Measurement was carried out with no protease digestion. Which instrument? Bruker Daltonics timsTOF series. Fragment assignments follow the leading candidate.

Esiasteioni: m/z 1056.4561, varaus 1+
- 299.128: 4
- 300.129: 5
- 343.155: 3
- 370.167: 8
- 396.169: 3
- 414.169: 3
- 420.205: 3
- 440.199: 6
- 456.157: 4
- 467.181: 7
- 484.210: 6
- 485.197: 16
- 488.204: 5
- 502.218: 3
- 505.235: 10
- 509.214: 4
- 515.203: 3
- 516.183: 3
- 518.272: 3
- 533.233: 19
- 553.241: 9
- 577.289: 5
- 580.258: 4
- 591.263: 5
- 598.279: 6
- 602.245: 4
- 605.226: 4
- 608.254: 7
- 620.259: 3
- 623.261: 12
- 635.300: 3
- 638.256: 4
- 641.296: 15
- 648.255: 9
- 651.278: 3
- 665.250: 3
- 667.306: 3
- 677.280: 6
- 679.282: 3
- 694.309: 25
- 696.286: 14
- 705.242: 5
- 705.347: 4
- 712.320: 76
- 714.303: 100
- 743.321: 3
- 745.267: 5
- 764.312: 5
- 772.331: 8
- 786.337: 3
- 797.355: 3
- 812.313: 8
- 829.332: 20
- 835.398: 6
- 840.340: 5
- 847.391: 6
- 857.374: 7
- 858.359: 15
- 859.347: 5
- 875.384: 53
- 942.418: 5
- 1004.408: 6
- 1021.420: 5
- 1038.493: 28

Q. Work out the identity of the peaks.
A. 299.13 internal PNS; 343.16 b3; 370.17 internal PNSA; 485.20 y4-H2O; 533.23 internal PNSAY; 623.26 b6-H2O; 641.30 b6; 694.31 b7-H2O; 696.29 y6-H2O; 712.32 b7; 714.30 y6; 812.31 y7-NH3; 829.33 y7; 847.39 a8; 857.37 b8-H2O; 858.36 b8-NH3; 875.38 b8; 942.42 y8

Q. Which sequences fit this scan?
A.
* NLDPNSAYY | confident, 99%

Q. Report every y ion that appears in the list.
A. y6, y7 and y8.